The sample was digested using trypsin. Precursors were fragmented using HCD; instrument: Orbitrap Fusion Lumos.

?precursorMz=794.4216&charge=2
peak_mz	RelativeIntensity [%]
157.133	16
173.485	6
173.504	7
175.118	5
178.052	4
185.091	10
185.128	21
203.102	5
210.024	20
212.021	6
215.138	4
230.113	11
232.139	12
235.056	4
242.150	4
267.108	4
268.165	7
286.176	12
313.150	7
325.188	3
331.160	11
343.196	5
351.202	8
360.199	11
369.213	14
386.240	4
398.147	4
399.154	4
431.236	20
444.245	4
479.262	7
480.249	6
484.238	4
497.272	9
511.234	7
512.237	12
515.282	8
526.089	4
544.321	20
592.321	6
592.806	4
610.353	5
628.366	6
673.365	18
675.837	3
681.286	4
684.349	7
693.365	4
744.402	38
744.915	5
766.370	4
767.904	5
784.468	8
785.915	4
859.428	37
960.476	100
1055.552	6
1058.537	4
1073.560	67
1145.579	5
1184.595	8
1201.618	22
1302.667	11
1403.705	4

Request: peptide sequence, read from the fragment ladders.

Taking the precursor at m/z 794.4216 with its charge of 2+, we get a neutral mass of 1586.829 Da.

y series, C-terminal end first, starting from the mass of water plus a proton (19.018):
y1 175.118: +156.100 = R
y2 232.139: +57.021 = G
y3 360.199: +128.060 = Q
y4 431.236: +71.037 = A
y5 544.321: +113.085 = L/I
y6 673.365: +129.044 = E
y7 744.402: +71.037 = A
y8 859.428: +115.026 = D
y9 960.476: +101.048 = T
y10 1073.560: +113.084 = L/I
y11 1201.618: +128.058 = Q
y12 1302.667: +101.049 = T
y13 1403.705: +101.038 = T
From the last y ion up to MH+: 184.13 = perhaps A + L/I (order unknown)

Take a proton (1.007) as the start and read the b series from the N-terminus:
b2 185.128: +184.121 = perhaps A + L/I (order unknown)
b3 286.176: +101.048 = T
b5 515.282: +229.106 = perhaps Q + T (order unknown)
b6 628.366: +113.084 = L/I

The steps fix (184.121 Da)TTQLTDAELAQGR, where a mass stands for residues that they leave open. Read L as L or I.

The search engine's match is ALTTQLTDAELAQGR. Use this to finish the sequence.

AL accounts for the 184.121 gap (calc. 184.121).
Total: 1586.826 Da calculated, 1586.829 Da from the precursor.

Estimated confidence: near certain
Annotation:
* 175.118 = y1
* 232.139 = y2
* 360.199 = y3
* 431.236 = y4
* 544.321 = y5
* 673.365 = y6
* 744.402 = y7
* 859.428 = y8
* 960.476 = y9
* 1073.560 = y10
* 1201.618 = y11
* 1302.667 = y12
* 1403.705 = y13
* 185.128 = b2
* 286.176 = b3
* 515.282 = b5
* 628.366 = b6
* 1055.552 = y10-H2O
* 1184.595 = y11-NH3
* 592.806 = y11-NH3^2
* 268.165 = b3-H2O
* 369.213 = b4-H2O
* 497.272 = b5-H2O
* 610.353 = b6-H2O
* 157.133 = a2
* 785.915 = prec-NH3^2
* 185.091 = internal TT-H2O
* 203.102 = internal TT
* 215.138 = internal LT
* 230.113 = internal TQ
* 242.150 = internal QL
* 313.150 = internal TTQ-H2O
* 325.188 = internal TQL-H2O
* 331.160 = internal TTQ
* 343.196 = internal TQL
* 444.245 = internal LTTQ